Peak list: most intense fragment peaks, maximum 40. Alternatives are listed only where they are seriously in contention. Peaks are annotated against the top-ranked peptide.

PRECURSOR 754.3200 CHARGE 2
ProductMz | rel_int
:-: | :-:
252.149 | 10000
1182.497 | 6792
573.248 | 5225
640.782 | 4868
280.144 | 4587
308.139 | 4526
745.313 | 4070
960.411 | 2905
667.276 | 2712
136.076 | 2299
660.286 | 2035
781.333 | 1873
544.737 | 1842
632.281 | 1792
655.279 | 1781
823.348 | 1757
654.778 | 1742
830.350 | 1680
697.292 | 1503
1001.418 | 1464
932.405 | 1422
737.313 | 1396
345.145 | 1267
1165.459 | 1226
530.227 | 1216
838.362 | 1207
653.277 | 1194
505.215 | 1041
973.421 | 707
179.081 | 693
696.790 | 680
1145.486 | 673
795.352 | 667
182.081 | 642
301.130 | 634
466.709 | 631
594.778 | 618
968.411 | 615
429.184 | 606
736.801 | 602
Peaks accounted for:
mz,ion
182.081,y1
345.145,y2
530.227,y4
667.276,y5
830.350,y6
1182.497,y9
1165.459,y9-17
308.139,b2-18
660.286,b5-18
823.348,b6-18
960.411,b7-18
544.737,b8-18^2+
1145.486,b9-18
573.248,b9-18^2+
654.778,b10-18^2+
655.279,b10-17^2+
745.313,prec-18^2+
301.130,int HY
136.076,Imm-Y
Match: [Acetyl]-PWSQHYHQGYY (confidence 98%)
Modified residues: acetylation on the N-terminus; Formula: C72H86N18O19; Precursor mass error: -4.1 ppm; Protein: Heterogeneous nuclear ribonucleoprotein U (HNRNPU, Q00839); Residues: 815-825; Taxon: Homo sapiens; Neutral mass: 1506.625 Da

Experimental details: Sample: Homo sapiens. Sample conditions: run type: fraction series; strain: HEK293; material: cells; fraction: 16. Precursors were fragmented using HCD.